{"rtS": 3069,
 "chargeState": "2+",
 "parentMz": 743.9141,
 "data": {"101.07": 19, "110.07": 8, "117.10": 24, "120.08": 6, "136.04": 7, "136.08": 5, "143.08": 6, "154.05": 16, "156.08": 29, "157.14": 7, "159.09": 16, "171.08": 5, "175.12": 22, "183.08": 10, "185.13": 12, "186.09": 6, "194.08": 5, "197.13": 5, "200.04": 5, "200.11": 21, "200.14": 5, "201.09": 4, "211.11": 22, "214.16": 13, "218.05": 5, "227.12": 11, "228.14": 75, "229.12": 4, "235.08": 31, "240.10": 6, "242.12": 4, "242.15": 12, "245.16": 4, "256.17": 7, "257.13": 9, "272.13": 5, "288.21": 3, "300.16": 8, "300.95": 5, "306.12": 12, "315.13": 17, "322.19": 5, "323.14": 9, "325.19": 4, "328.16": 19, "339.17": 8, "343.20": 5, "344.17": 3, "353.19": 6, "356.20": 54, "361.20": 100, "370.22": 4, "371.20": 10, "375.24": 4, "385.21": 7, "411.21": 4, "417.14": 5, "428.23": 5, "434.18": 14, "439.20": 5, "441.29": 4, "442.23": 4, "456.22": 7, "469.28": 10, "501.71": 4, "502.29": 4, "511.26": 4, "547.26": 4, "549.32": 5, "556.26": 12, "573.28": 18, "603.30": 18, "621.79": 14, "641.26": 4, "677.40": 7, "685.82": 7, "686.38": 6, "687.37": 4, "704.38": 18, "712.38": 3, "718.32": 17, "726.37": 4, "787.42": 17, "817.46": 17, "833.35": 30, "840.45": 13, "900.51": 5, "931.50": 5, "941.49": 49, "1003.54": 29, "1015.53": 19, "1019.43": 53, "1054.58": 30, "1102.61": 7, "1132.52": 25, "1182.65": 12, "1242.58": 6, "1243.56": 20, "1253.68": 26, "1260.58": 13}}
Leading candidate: IAAEVWLTTGAQAR
Posterior probability: 90%
PTMs: none | Formula: C66H107N19O20 | Precursor error: +13.2 ppm | Share of listed intensity explained: 13% | Bonds covered: 8 of 13 | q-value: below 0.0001 | Precursor neutral mass: 1485.814 Da
Fragment annotation: [(101.07, "imm Q"), (157.14, "a_2"), (159.09, "imm W"), (175.12, "y_1"), (185.13, "b_2"), (256.17, "b_3"), (385.21, "b_4"), (428.23, "y_4-NH3"), (687.37, "y_13²⁺"), (704.38, "y_7"), (817.46, "y_8"), (1003.54, "y_9"), (1102.61, "y_10")]

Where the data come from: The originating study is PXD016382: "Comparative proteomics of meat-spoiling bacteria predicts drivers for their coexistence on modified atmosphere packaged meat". Conditions of this sample: material: bacterial cells; medium: meat simulation medium; time: exponential growth phase. Digestion of the proteins employed trypsin. Instrument: Q Exactive HF-X; fragmentation: HCD.